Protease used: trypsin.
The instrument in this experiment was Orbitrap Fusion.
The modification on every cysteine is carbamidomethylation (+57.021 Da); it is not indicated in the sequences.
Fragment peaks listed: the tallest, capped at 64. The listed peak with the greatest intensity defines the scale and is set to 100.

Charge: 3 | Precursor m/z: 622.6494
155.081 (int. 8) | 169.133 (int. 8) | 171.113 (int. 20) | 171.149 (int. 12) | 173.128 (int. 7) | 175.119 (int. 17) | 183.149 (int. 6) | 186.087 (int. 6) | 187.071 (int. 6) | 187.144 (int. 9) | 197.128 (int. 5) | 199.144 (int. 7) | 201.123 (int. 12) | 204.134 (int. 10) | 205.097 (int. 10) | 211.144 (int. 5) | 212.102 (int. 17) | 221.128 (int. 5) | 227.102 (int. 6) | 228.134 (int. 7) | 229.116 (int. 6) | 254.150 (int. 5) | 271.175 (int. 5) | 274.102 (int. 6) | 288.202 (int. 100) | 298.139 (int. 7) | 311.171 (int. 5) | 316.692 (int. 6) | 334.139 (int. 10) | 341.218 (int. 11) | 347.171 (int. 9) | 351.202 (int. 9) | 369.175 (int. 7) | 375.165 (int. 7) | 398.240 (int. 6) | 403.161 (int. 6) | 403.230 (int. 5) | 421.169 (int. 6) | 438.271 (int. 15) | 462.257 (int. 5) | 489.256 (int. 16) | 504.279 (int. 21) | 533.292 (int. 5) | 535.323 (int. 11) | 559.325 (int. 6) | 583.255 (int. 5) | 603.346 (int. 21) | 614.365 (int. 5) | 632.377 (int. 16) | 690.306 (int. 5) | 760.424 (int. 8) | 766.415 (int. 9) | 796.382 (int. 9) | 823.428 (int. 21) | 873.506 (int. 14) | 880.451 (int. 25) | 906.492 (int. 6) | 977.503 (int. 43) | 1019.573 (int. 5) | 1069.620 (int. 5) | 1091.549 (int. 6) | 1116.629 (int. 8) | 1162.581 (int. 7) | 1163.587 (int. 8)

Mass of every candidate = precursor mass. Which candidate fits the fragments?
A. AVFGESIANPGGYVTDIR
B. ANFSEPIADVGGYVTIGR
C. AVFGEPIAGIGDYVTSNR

The answer is A.

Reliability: 99%
Ions assigned: 175.119 [y1]; 288.202 [y2]; 403.230 [y3]; 504.279 [y4]; 603.346 [y5]; 766.415 [y6]; 823.428 [y7]; 880.451 [y8]; 977.503 [y9]; 489.256 [y9 2+]; 1091.549 [y10]; 1162.581 [y11]; 171.113 [b2]; 271.175 [y2-NH3]; 155.081 [internal PG]; 173.128 [internal SI-CO]; 186.087 [internal AN]; 187.071 [internal GE]; 201.123 [internal SI]; 205.097 [internal FG]; 212.102 [internal NP]; 229.116 [internal DI]; 274.102 [internal GES]; 334.139 [internal FGE]; 375.165 [internal PGGY]; 421.169 [internal FGES]; 1163.587 [y11 13C]
Probably co-isolated: VVDPEAANPVLNLASVEK, charge 3, m/z 622.34; its peaks: 199.144 [b2]; 462.257 [y4]; 533.292 [y5]; 760.424 [y7]; 796.382 [b8]; 873.506 [y8]; 1069.620 [y10]